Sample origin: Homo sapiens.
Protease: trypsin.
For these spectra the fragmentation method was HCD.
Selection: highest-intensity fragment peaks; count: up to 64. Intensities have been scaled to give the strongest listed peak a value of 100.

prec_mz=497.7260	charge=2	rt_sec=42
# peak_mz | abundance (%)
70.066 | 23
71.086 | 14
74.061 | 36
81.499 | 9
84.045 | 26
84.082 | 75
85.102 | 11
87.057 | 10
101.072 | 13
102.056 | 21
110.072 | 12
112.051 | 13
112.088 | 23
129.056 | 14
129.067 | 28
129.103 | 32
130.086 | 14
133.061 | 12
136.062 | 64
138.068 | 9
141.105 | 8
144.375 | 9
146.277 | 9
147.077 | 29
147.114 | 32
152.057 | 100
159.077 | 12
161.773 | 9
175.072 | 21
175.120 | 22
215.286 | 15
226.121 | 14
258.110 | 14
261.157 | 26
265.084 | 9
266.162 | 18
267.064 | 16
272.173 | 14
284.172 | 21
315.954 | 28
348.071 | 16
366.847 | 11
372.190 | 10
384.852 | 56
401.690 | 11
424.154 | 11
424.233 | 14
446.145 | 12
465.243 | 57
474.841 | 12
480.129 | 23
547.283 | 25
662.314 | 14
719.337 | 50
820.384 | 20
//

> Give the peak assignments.
imm K-NH3 84.082, y7 719.337, imm T 74.061, y1-H2O 129.103, y1 147.114, a2 147.077, y2 261.157, imm Q-NH3 84.045, y5 547.283, b2 175.072, y8 820.384, b3-H2O 258.110, y6 662.314, y1-NH3 130.086, imm Q 101.072, y8-H2O++ 401.690, imm N 87.057, y3-NH3 372.190

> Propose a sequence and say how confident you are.
SSTGDGTQNK [very high]